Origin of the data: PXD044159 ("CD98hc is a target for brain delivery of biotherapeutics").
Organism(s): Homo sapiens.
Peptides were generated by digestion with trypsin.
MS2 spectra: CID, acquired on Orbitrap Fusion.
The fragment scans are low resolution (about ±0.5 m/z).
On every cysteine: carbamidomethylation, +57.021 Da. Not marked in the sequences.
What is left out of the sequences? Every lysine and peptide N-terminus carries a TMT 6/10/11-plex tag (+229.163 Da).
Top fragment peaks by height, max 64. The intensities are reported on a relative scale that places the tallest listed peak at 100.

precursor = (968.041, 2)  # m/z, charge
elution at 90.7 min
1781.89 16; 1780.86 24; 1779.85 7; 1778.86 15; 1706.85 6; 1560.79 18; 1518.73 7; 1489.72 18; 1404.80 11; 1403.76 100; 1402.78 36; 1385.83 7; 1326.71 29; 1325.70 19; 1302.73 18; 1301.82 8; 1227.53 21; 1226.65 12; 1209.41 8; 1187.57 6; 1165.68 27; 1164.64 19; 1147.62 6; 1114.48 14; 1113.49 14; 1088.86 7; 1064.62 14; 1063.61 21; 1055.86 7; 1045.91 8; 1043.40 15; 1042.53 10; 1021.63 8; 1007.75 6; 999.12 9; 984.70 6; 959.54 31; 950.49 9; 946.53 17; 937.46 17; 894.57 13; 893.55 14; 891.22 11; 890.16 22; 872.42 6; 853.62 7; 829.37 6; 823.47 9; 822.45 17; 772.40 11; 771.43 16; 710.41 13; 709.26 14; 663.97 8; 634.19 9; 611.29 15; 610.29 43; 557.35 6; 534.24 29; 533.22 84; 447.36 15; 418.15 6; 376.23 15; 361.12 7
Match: MGDTHTGLALVYAK
Confidence: 0.99
PTMs: only the fixed ones
Calculated monoisotopic mass: 1934.0701 Da
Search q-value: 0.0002
From protein: von Willebrand factor A domain-containing protein 1 (VWA1, Q6PCB0)
Location: 108-121
Protein's organism: Homo sapiens
Measured neutral mass: 1934.067 Da
Residues whose order the peaks leave open: G7-L8
Annotated peaks: 376.23: y1 | 447.36: y2 | 610.29: y3 | 709.26: y4 | 822.45: y5 | 893.55: y6 | 1063.61: y8 | 1164.64: y9 | 1301.82: y10 | 1402.78: y11 | 361.12: b1 | 418.15: b2 | 533.22: b3 | 634.19: b4 | 771.43: b5 | 872.42: b6 | 1042.53: b8 | 1113.49: b9 | 557.35: b9^2 | 1226.65: b10 | 1325.70: b11 | 1147.62: y9-NH3 | 1385.83: y11-NH3 | 959.54: p-H2O^2 | 534.24: b3 isotope | 611.29: y3 isotope | 823.47: y5 isotope | 1064.62: y8 isotope